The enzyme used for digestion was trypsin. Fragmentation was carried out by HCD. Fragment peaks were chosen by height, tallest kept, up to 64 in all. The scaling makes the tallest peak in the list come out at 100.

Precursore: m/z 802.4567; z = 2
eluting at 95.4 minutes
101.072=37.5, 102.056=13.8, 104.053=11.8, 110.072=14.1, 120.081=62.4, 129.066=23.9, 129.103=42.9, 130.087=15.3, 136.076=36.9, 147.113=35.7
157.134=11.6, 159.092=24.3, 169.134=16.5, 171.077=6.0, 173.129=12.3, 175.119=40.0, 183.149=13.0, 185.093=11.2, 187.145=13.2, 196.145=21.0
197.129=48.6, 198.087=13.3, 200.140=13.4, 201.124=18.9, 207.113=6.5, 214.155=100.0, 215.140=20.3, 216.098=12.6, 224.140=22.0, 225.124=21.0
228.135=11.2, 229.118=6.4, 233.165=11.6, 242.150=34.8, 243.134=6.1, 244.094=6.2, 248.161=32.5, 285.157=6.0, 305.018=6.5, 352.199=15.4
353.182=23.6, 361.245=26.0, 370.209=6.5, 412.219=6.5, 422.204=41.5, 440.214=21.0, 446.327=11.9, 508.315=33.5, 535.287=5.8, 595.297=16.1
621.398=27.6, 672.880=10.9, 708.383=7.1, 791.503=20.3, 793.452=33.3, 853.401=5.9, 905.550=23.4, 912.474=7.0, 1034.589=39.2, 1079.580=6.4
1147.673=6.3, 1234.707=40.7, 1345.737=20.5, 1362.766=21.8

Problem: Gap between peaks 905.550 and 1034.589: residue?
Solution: It works out to 129.039, which fits glutamate (E) (residue mass 129.043).

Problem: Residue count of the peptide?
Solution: A total of 14 residues.

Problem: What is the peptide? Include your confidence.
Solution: {"QIQSLENGILFLTK": "99%"}

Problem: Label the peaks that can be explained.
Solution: 214.155 -> a2 | 120.081 -> immonium F | 197.129 -> int(LT-H2O) | 129.103 -> y1-H2O | 1234.707 -> y11 | 1034.589 -> y9 | 101.072 -> a1 | 147.113 -> y1 | 242.150 -> b2 | 508.315 -> y4 | 793.452 -> parent-H2O^2 | 248.161 -> y2 | 621.398 -> y5 | 361.245 -> y3 | 353.182 -> b3-NH3 | 905.550 -> y8 | 224.140 -> b2-H2O | 1362.766 -> y12 | 225.124 -> b2-NH3 | 440.214 -> b4-NH3 | 1345.737 -> y12-NH3 | 791.503 -> y7 | 215.140 -> int(LT) | 201.124 -> int(SL) | 352.199 -> b3-H2O | 130.087 -> y1-NH3 | 102.056 -> immonium E | 198.087 -> int(QS-H2O) | 187.145 -> int(LT-CO) | 216.098 -> int(QS) | 173.129 -> int(SL-CO) | 672.880 -> y12-H2O^2 | 370.209 -> b3 | 1079.580 -> b10-NH3 | 1147.673 -> y10 | 244.094 -> int(EN) | 243.134 -> int(LE) | 285.157 -> int(NGI) | 853.401 -> b8-NH3

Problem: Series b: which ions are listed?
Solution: b2 and b3.

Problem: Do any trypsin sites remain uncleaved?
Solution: The peptide contains none.

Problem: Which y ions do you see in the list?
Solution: y1, y2, y3, y4, y5, y7, y8, y9, y10, y11 and y12.